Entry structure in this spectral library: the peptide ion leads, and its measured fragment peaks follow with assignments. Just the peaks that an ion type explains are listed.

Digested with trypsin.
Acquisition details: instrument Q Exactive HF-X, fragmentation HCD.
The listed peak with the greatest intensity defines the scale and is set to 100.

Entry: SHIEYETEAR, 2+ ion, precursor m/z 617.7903
(110.073,9) "Imm-H",(136.077,3) "Imm-Y",(158.095,3) "y1-NH3",(175.121,15) "y1",(197.106,11) "a2",(207.090,4) "b2-H2O"
(223.158,4) "internal-HI-CO",(225.101,100) "b2",(243.137,2) "internal-IE",(246.159,15) "y2",(251.153,3) "internal-HI",(320.176,3) "b3-H2O"
(338.186,28) "b3",(467.231,8) "b4",(476.253,7) "y4",(574.281,11) "y9 2+",(605.300,7) "y5",(608.795,3) "precursor-H2O 2+"
(630.295,3) "b5",(768.362,19) "y6",(879.392,6) "y7-H2O",(897.406,47) "y7",(1010.491,61) "y8"
Certainty: 90%

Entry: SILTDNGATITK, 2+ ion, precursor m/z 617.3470
(129.104,35) "y1-H2O",(130.088,12) "y1-NH3",(147.115,29) "y1",(173.131,100) "a2",(183.115,4) "b2-H2O",(187.146,21) "internal-LT-CO"
(201.126,72) "b2",(215.142,23) "internal-LT",(230.080,22) "internal-DN",(248.164,11) "y2",(314.211,8) "b3",(361.249,5) "y3"
(401.210,8) "y8-H2O 2+",(462.302,7) "y4",(508.282,6) "y10-H2O 2+",(590.362,7) "y6",(704.404,13) "y7",(819.431,24) "y8"
(902.475,4) "y9-H2O",(920.481,47) "y9",(1033.565,34) "y10"
Certainty: 99%